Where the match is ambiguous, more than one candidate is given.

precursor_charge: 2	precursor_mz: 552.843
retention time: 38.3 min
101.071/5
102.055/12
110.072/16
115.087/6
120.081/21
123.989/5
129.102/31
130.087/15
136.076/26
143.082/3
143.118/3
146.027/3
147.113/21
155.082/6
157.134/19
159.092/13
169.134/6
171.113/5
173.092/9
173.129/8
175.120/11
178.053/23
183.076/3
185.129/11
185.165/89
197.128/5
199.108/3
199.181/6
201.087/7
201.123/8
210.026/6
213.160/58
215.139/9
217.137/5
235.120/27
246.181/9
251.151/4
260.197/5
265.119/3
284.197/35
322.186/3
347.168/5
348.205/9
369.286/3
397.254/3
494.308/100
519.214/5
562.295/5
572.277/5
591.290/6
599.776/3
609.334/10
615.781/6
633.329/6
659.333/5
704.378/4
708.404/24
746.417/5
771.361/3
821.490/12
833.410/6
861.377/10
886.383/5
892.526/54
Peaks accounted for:
m/z 147.11: y1
m/z 260.20: y2
m/z 397.25: y3
m/z 494.31: y4
m/z 609.33: y5
m/z 708.40: y6
m/z 821.49: y7
m/z 892.53: y8
m/z 213.16: b2
m/z 284.20: b3
m/z 129.10: y1-H2O
m/z 130.09: y1-NH3
m/z 185.17: a2
m/z 143.12: int(VA-CO)
m/z 157.13: int(AI-CO)
m/z 171.11: int(VA)
m/z 185.13: int(AI)
m/z 235.12: int(PH)
m/z 251.15: int(HI)
m/z 348.21: int(PHI)
m/z 110.07: H immonium
Sequences that fit:
1. LVAIVDPHIK, probability 0.99
Modifications: none
Elemental formula: C52H89N13O13
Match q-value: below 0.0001
Source protein: Neutral alpha-glucosidase AB (GANAB, Q14697)
Species: Homo sapiens
Measured neutral mass: 1103.671 Da
Residues whose order the peaks leave open: L1-V2

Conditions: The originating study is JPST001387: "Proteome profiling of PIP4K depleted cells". organism=Homo sapiens. Experimental condition: strain: U2OS; material: cells. Digest: trypsin. Run on Q Exactive.